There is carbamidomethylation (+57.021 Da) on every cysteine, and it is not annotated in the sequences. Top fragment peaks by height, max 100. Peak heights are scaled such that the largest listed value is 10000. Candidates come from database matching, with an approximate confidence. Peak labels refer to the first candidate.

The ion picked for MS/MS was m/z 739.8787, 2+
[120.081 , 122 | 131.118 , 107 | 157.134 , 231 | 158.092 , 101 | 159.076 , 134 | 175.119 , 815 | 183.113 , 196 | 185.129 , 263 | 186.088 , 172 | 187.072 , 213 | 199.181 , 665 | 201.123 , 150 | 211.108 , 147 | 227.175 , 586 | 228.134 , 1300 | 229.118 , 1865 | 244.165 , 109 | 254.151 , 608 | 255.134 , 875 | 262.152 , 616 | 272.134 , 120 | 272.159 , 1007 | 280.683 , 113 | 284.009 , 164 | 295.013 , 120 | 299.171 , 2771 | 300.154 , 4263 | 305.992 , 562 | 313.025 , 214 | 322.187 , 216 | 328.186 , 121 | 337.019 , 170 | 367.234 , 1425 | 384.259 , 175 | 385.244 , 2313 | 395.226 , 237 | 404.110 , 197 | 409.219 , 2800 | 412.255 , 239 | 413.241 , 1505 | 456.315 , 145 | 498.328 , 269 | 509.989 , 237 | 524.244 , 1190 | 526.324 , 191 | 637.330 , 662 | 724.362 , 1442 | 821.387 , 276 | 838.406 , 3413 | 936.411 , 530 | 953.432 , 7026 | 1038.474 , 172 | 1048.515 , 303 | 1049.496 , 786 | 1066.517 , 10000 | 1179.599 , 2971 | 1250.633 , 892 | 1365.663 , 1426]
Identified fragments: 175.119 is y_1; 262.152 is y_2; 409.219 is y_3; 524.244 is y_4; 637.330 is y_5; 724.362 is y_6; 838.406 is y_7; 953.432 is y_8; 1066.517 is y_9; 1179.599 is y_10; 1250.633 is y_11; 1365.663 is y_12; 229.118 is b_2; 300.154 is b_3; 413.241 is b_4; 526.324 is b_5; 158.092 is y_1-NH3; 936.411 is y_8-NH3; 1048.515 is y_9-H2O; 1049.496 is y_9-NH3; 211.108 is b_2-H2O; 395.226 is b_4-H2O; 201.123 is a_2; 272.159 is a_3; 385.244 is a_4; 498.328 is a_5; 157.134 is int AI-CO; 159.076 is int N[Deamidated]A-CO; 185.129 is int AI; 187.072 is int N[Deamidated]A; 199.181 is int IL-CO; 227.175 is int IL; 120.081 is immonium F
Putative peptide: IN[Deamidated]AILDNSLDFSR (99%)
Mods: deamidation on N2 | From protein: Cytoplasmic polyadenylation element-binding protein 1 (CPEB1, Q9BZB8) | Organism: Homo sapiens | Precursor neutral mass: 1477.743 Da | Stretches of unproven order: none

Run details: The sample was obtained from Homo sapiens. Proteolytic enzyme: trypsin. Fragmented by HCD.